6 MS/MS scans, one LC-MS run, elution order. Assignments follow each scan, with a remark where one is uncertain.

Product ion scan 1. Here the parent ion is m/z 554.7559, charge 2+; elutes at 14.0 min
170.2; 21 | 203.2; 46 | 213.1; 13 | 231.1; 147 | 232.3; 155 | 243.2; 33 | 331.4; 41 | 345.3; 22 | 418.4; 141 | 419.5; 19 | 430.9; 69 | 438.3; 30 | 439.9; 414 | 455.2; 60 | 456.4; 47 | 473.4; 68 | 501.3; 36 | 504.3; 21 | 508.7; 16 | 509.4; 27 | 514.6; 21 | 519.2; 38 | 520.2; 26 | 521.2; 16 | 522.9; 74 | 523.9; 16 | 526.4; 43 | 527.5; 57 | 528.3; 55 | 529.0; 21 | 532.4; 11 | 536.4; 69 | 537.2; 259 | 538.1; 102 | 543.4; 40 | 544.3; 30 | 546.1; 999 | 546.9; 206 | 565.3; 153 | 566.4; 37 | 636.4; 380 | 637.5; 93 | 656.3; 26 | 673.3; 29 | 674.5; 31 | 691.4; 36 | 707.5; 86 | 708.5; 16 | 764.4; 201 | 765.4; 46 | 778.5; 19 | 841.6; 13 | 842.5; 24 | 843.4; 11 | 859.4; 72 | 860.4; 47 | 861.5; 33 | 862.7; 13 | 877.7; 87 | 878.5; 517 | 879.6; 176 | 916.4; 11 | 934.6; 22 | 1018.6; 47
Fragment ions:
y_2	232.3
y_3	331.4
y_4	418.4
y_5	565.3
y_6	636.4
y_7	707.5
y_8	764.4
y_9	878.5
y_9^2	439.9
y_10^2	504.3
b_2	231.1
b_3	345.3
b_5	473.4
b_7	691.4
b_9	877.7
b_10	934.6
b_5-H2O	455.2
b_6-H2O	526.4
b_7-H2O	673.3
b_7-NH3	674.5
b_9-H2O	859.4
a_2	203.2
precursor-H2O^2	546.1
y_4 M+1	419.5
y_5 M+1	566.4
y_6 M+1	637.5
y_7 M+1	708.5
y_8 M+1	765.4
y_9 M+1	879.6
Assignment: TQ[Deamidated]NGAAM[Oxidation]SVGR, probability 95%
Cleavages seen: 10 of 10

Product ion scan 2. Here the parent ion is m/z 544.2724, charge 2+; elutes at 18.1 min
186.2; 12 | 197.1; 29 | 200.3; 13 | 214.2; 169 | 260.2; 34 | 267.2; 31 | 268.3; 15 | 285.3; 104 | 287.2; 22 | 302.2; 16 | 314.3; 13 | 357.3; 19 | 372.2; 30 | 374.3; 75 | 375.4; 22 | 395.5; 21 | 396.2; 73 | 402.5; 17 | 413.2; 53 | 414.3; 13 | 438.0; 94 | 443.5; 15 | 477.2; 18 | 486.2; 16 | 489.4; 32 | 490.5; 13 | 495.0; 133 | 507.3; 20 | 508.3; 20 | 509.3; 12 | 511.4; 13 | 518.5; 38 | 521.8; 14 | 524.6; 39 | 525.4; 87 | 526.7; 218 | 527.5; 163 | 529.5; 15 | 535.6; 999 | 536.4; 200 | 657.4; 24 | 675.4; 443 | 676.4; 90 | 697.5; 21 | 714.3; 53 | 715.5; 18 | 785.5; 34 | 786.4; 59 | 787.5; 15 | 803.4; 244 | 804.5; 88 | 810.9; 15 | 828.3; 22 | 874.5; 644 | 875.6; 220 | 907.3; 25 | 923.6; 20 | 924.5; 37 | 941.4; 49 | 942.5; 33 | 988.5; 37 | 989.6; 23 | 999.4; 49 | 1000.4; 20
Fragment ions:
y_2	260.2
y_3	374.3
y_4	489.4
y_6	675.4
y_7	803.4
y_8	874.5
y_8^2	438.0
y_9	988.5
y_9^2	495.0
b_2	214.2
b_3	285.3
b_4	413.2
b_7	714.3
b_8	828.3
b_9	941.4
y_6-H2O	657.4
y_7-H2O	785.5
y_7-NH3	786.4
b_2-NH3	197.1
b_3-H2O	267.2
b_4-NH3	396.2
b_5-NH3	525.4
b_7-NH3	697.5
b_9-H2O	923.6
b_9-NH3	924.5
precursor-H2O^2	535.6
y_3 M+1	375.4
b_4 M+1	414.3
y_4 M+1	490.5
y_6 M+1	676.4
b_7 M+1	715.5
y_7-NH3 M+1	787.5
y_7 M+1	804.5
y_8 M+1	875.6
b_9 M+1	942.5
y_9 M+1	989.6
Assignment: VNAQEGN[Deamidated]NLK, probability 95%
Cleavages seen: 8 of 9; Taxon: Butyrivibrio fibrisolvens

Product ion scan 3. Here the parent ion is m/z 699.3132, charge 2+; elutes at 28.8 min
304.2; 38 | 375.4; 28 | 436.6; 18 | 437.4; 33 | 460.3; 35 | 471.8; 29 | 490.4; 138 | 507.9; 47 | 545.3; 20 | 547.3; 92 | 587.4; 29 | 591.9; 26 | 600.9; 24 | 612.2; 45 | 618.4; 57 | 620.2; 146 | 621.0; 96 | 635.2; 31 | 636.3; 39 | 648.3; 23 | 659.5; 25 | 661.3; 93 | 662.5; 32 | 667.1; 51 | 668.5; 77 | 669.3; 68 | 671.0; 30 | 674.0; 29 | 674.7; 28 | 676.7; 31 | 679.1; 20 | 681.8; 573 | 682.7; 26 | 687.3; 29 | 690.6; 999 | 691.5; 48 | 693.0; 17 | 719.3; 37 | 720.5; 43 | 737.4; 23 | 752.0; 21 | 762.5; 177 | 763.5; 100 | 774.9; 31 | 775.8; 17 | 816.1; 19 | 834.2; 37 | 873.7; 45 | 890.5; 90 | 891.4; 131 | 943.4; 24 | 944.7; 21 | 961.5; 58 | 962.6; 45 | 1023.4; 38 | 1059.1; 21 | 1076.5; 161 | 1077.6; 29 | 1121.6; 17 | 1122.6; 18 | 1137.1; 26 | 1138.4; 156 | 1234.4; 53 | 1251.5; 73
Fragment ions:
y_3	375.4
y_4	490.4
y_5	547.3
y_6	661.3
y_7	762.5
y_8	890.5
y_9	961.5
y_10	1076.5
y_11^2	620.2
y_12^2	671.0
b_6	636.3
b_7	737.4
b_10	1023.4
b_11	1138.4
b_12	1251.5
y_9-H2O	943.4
b_3-H2O	304.2
b_6-H2O	618.4
b_7-H2O	719.3
b_9-NH3	891.4
precursor-H2O^2	690.6
y_7 M+1	763.5
y_9 M+1	962.6
y_10 M+1	1077.6
Assignment: GTYN[Deamidated]AQTNGDDLK, probability 95%
Cleavages seen: 12 of 12; Taxon: Butyrivibrio fibrisolvens

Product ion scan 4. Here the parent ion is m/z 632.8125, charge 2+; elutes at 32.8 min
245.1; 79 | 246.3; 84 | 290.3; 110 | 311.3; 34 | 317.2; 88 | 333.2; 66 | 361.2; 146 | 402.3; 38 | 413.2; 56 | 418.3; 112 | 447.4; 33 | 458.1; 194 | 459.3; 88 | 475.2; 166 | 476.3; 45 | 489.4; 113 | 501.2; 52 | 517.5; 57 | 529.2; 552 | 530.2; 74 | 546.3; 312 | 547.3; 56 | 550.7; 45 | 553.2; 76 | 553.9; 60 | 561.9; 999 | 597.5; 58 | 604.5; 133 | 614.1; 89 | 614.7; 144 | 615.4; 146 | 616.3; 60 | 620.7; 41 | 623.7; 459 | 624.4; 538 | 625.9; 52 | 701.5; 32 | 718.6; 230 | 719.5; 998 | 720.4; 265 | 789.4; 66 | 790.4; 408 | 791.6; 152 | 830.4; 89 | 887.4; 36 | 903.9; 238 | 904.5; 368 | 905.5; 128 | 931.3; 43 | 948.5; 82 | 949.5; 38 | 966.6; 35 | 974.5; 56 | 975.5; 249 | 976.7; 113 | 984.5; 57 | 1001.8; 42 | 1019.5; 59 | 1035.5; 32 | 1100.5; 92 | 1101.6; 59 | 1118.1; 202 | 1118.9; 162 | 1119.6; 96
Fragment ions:
y_2	246.3
y_3	317.2
y_4	418.3
y_5	489.4
y_6	604.5
y_7	719.5
y_8	790.4
y_9	904.5
y_10	975.5
y_11^2	561.9
y_12^2	597.5
b_3	290.3
b_4	361.2
b_5	475.2
b_6	546.3
b_10	948.5
b_11	1019.5
y_7-H2O	701.5
y_9-NH3	887.4
b_5-NH3	458.1
b_9-NH3	830.4
b_12-H2O	1100.5
a_4	333.2
a_5	447.4
precursor-H2O^2	623.7
b_5 M+1	476.3
b_6 M+1	547.3
y_7 M+1	720.4
y_8 M+1	791.6
y_9 M+1	905.5
b_10 M+1	949.5
y_10 M+1	976.7
Assignment: AAFANAN[Deamidated]DATAVK, probability 80%; AAFAN[Deamidated]ANDATAVK, probability 20%
Positional isomers that this scan does not fully resolve.
Taxon: Butyrivibrio fibrisolvens

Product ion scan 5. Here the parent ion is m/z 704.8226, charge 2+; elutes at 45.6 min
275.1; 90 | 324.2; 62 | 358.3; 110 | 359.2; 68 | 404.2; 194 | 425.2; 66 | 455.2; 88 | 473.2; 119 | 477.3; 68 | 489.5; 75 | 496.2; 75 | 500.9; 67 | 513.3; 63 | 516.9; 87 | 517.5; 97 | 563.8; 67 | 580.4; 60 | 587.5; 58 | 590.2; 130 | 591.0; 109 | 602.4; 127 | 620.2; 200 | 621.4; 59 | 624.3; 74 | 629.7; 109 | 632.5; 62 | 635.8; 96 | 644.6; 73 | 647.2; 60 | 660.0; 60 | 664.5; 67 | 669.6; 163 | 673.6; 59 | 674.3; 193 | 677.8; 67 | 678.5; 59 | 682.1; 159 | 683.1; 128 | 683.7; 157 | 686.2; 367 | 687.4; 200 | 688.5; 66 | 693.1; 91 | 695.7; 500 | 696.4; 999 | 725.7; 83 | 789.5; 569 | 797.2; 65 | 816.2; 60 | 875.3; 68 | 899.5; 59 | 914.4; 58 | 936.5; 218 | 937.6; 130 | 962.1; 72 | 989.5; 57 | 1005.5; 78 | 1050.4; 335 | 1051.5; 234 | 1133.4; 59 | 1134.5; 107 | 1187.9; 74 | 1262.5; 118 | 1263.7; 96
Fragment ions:
y_3	275.1
y_4	404.2
y_8	789.5
y_9	936.5
b_3	358.3
b_4	473.2
b_5	620.2
b_9	1005.5
b_10	1134.5
b_12	1262.5
b_4-H2O	455.2
b_8-NH3	875.3
y_10-H2O^2 or y_5	517.5
precursor-H2O^2	695.7
b_5 M+1	621.4
y_9 M+1	937.6
b_12 M+1	1263.7
Assignment: DNQN[Deamidated]FSANLEAGK, probability 60%; DNQ[Deamidated]NFSANLEAGK, probability 20%; DN[Deamidated]QNFSANLEAGK, probability 20%
Positional isomers that this scan does not fully resolve.
Taxon: Butyrivibrio fibrisolvens

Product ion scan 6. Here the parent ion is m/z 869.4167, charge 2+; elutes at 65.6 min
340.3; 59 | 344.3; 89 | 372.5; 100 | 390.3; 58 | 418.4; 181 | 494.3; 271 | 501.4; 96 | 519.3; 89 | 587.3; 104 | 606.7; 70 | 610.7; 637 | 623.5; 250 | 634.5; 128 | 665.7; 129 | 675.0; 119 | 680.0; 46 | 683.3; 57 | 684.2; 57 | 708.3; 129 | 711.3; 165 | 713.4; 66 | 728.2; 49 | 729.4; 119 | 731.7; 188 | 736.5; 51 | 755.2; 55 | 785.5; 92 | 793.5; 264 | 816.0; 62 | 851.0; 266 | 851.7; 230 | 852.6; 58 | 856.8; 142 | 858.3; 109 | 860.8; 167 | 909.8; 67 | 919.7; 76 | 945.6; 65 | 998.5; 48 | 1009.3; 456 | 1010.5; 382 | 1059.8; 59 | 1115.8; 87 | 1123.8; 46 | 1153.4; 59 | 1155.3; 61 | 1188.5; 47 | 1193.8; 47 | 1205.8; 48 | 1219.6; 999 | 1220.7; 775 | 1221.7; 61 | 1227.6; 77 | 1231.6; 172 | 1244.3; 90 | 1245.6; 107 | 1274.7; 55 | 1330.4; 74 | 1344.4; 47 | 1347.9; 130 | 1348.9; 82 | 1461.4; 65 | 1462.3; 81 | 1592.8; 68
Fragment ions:
y_4	494.3
y_5	623.5
y_6	736.5
y_7	793.5
y_9	1009.3
y_11	1219.6
y_11^2	610.7
y_12^2	675.0
y_13^2	731.7
b_3	390.3
b_4	519.3
b_6	729.4
b_8	945.6
b_10	1115.8
b_4-H2O	501.4
b_6-H2O	711.3
b_11-NH3	1227.6
precursor-H2O^2	860.8
y_11 M+1	1220.7
Assignment: EFIQ[Deamidated]PISEGIEEAM[Oxidation]K, probability 95%
Cleavages seen: 8 of 14; Taxon: Butyrivibrio fibrisolvens

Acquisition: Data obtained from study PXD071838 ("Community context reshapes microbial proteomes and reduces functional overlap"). Protein cleavage by trypsin. The peptide ions were fragmented by CID. Low-resolution MS/MS; allow 0.5 m/z on fragment masses.